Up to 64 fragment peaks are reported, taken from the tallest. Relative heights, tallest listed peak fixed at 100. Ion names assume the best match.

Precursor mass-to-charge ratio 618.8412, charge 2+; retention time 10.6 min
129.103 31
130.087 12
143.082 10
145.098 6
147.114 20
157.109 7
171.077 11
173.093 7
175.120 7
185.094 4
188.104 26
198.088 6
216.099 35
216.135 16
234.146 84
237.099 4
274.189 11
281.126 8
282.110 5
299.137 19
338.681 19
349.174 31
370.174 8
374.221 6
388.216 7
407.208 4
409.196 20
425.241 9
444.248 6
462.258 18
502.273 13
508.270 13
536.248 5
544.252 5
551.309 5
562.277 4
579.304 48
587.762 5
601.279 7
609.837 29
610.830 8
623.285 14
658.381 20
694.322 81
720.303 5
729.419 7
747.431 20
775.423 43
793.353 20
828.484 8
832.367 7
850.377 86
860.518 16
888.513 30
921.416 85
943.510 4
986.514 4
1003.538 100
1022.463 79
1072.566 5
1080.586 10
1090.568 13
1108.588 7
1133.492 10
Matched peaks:
147.114	y1 +K
234.146	y2 +S
349.174	y3 +D
462.258	y4 +L
658.381	y6 +PV
729.419	y7 +A
828.484	y8 +V
943.510	y9 +D
1080.586	y10 +H
409.196	b3 +RHD
508.270	b4 +V
579.304	b5 +A
338.681	b6(2+) +P
775.423	b7 +V
388.216	b7(2+)
888.513	b8 +L
1003.538	b9 +D
502.273	b9(2+)
1090.568	b10 +S
129.103	y1-H2O
130.087	y1-NH3
216.135	y2-H2O
444.248	y4-H2O
562.277	b5-NH3
986.514	b9-NH3
1072.566	b10-H2O
551.309	a5
747.431	a7
860.518	a8
609.837	p-H2O(2+)
425.241	internal PVLD
First choice: RHDVAPVLDSK
Confidence in the match: high
Modifications: none | Calculated mass: 1235.6622 Da | Mass error: +4.5 ppm | Explained intensity: 52% | Bond coverage: 10 of 10 | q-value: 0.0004 | Protein match: Bacillopeptidase F (SAMN02745219_03208, A0A1M6LPT4)

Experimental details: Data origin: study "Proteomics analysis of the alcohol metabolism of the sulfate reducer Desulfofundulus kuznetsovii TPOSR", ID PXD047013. The sample was sourced from Desulfofundulus sp. TPOSR. Experimental condition: strain: TPOSR (DSM 110707); genome: GCF_011393055.1; material: cells; treatment: methanol (20 mM) as electron donor; time: mid-exponential phase. enzyme=trypsin. Instrument: Orbitrap Exploris 480, HCD.